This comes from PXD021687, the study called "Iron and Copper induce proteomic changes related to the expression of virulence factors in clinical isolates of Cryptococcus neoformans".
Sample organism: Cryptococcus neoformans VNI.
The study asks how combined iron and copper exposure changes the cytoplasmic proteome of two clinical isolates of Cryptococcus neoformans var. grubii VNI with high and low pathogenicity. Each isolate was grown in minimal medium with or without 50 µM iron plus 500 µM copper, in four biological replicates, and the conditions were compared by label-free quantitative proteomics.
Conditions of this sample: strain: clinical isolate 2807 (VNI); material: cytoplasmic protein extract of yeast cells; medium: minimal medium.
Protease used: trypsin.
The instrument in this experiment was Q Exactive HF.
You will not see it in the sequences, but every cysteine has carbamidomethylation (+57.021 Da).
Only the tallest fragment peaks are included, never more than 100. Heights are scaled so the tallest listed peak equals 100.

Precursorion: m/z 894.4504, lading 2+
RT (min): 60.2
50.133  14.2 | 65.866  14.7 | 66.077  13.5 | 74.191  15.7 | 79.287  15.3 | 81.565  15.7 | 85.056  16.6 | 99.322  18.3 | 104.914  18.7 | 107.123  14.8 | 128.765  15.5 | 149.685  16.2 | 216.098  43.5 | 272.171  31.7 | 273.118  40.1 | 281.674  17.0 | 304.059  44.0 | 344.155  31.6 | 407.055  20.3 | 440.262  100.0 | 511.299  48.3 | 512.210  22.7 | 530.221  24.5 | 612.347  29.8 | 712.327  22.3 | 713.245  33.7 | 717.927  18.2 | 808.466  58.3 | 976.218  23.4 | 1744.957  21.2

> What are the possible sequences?
SQGAGETVSYPVTAPAPR, near certain

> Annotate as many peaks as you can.
272.17 (y2), 440.26 (y4), 511.30 (y5), 612.35 (y6), 808.47 (y8), 216.10 (b2), 273.12 (b3), 344.16 (b4), 530.22 (b6), 512.21 (b6-H2O), 712.33 (b8-H2O)